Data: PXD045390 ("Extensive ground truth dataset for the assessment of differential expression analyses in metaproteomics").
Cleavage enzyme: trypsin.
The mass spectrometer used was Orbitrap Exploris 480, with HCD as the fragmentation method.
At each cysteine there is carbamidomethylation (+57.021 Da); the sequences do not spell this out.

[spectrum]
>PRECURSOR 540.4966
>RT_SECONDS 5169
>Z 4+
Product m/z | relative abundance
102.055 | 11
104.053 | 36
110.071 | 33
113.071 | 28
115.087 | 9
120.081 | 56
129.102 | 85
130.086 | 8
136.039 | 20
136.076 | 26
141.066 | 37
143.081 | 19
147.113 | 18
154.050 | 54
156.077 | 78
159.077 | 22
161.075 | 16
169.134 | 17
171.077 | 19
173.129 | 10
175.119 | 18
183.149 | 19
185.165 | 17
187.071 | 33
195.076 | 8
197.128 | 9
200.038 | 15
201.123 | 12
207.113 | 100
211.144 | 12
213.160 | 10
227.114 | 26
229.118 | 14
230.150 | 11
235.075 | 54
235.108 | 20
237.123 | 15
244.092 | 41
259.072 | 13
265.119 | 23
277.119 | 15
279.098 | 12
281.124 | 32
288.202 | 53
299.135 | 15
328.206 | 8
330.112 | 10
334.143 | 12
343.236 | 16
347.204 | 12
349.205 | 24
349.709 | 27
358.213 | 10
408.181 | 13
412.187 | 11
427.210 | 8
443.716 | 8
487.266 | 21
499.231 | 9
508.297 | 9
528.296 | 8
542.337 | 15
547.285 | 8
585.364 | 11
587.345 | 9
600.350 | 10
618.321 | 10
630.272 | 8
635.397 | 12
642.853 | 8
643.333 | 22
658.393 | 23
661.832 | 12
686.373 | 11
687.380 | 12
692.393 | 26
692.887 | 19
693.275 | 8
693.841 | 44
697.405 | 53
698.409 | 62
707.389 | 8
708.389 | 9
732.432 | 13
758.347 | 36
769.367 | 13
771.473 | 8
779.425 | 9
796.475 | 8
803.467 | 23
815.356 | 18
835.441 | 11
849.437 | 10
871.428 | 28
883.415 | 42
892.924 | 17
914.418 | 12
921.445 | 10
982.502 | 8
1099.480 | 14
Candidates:
#1 ADGMPTYHMANVIDDHLMK (confidence 0.90)
Mods: none | Matched intensity: 19% | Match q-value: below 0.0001
Peak identities: 104.053 [Imm-M], 110.071 [Imm-H], 129.102 [y1-H2O+], 130.086 [y1-NH3+], 136.076 [Imm-Y], 147.113 [y1+], 159.077 [a2+], 187.071 [b2+], 244.092 [b3+], 427.210 [y7-H2O++], 528.296 [y4+], 758.347 [y6+], 871.428 [y7+], 892.924 [y15++]
Further peaks fit a co-eluting peptide: SM(+15.99)VEETKVPLFLAH (3+, m/z 539.62): 156.077 [y1+], 227.114 [y2+], 235.075 [b2+], 334.143 [b3+], 487.266 [y4+], 600.350 [y5+], 693.275 [b6+], 697.405 [y6+], 796.475 [y7+]